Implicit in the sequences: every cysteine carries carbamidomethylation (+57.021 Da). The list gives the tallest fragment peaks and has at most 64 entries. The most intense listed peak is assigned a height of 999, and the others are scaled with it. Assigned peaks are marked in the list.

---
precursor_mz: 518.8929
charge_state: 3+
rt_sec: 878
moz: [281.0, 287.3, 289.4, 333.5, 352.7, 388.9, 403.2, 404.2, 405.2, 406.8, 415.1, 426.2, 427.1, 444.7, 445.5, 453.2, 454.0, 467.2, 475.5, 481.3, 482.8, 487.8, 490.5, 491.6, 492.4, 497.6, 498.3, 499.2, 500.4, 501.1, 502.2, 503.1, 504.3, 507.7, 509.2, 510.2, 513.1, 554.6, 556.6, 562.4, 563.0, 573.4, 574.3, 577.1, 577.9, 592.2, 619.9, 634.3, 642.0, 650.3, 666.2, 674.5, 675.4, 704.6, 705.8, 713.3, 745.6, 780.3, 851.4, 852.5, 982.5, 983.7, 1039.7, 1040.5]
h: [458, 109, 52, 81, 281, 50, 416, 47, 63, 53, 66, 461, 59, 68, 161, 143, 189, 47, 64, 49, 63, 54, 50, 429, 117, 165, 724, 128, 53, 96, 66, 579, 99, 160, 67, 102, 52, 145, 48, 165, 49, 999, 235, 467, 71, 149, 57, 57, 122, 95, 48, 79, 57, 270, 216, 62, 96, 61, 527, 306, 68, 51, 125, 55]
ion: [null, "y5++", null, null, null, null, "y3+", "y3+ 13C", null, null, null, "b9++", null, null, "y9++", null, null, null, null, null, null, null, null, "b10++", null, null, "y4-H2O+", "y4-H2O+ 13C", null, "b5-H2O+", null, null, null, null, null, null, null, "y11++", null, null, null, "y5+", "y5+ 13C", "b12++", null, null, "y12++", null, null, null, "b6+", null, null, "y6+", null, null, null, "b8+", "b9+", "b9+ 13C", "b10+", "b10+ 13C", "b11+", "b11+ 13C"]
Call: MGQMAM(+15.99)GGAMGINNR (90%); else MGQM(+15.99)AMGGAMGINNR (5%)
The doubt is over which residue is modified.
Modified residues: oxidation on M6 | Chemical formula: C59H103N21O20S4 | Bonds covered: 8 of 14 | Measured neutral mass: 1553.657 Da

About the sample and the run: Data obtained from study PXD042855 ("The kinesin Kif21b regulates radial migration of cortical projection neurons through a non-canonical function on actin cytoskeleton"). The sample originates from Mus musculus. The sample: material: brain cortex; time: embryonic day 18. The digesting enzyme was trypsin. Instrument used: Orbitrap Exploris 480. Fragmentation used: CID. The fragment scans are low resolution (about ±0.5 m/z).